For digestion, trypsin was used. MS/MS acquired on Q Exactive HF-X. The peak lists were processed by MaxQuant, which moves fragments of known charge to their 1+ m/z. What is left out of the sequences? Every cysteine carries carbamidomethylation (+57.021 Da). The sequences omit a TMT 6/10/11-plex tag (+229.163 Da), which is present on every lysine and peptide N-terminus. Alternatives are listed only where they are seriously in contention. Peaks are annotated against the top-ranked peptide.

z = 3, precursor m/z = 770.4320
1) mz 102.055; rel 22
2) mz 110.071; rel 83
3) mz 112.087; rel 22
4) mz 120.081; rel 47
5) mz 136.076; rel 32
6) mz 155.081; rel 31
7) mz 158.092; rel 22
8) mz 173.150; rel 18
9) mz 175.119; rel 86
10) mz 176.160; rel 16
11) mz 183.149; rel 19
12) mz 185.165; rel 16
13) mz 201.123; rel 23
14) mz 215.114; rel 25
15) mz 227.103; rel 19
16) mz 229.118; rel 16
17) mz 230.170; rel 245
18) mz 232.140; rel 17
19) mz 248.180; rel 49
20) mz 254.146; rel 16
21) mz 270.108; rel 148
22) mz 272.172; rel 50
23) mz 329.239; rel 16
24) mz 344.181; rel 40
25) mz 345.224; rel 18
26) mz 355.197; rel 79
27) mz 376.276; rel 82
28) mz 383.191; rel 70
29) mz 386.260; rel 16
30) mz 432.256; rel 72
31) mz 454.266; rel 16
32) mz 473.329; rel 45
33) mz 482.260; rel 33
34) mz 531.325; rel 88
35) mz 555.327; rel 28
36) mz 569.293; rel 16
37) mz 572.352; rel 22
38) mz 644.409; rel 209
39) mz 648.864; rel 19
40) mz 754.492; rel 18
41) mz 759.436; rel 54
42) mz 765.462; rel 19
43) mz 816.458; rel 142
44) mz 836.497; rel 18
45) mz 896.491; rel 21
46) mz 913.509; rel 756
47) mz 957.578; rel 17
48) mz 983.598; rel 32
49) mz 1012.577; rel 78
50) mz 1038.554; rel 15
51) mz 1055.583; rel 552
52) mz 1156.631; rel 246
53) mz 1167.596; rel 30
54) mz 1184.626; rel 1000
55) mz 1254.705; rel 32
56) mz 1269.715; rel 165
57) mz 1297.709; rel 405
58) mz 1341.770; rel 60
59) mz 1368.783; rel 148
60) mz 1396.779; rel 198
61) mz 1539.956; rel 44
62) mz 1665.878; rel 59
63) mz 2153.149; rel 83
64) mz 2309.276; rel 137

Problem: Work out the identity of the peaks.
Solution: {"175.119": "y1", "232.140": "y2", "345.224": "y3", "432.256": "y4", "531.325": "y5", "644.409": "y6", "759.436": "y7", "816.458": "y8", "913.509": "y9", "1012.577": "y10", "1254.705": "y12", "572.352": "b2", "1055.583": "b7", "1184.626": "b8", "1297.709": "b9", "1396.779": "b10", "1665.878": "b13", "158.092": "y1-NH3", "215.114": "y2-NH3", "896.491": "y9-NH3", "555.327": "b2-NH3", "765.462": "b4-NH3", "836.497": "b5-NH3", "1038.554": "b7-NH3", "1167.596": "b8-NH3", "1156.631": "a8", "1269.715": "a9", "1368.783": "a10", "2309.276": "parent", "155.081": "internal PG", "201.123": "internal SI", "229.118": "internal DI", "270.108": "internal PGD", "383.191": "internal PGDI", "482.260": "internal PGDIV", "569.293": "internal PGDIVS", "102.055": "Imm-E", "112.087": "Imm-R-NH3", "230.170": "intact tag"}

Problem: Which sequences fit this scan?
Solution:
1. WRPIASDEIVPGDIVSIGR | secure, 99%

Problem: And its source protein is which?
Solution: Endoplasmic reticulum transmembrane helix translocase (ATP13A1, Q9HD20), residues 309 to 327.

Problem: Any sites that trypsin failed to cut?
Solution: No missed sites.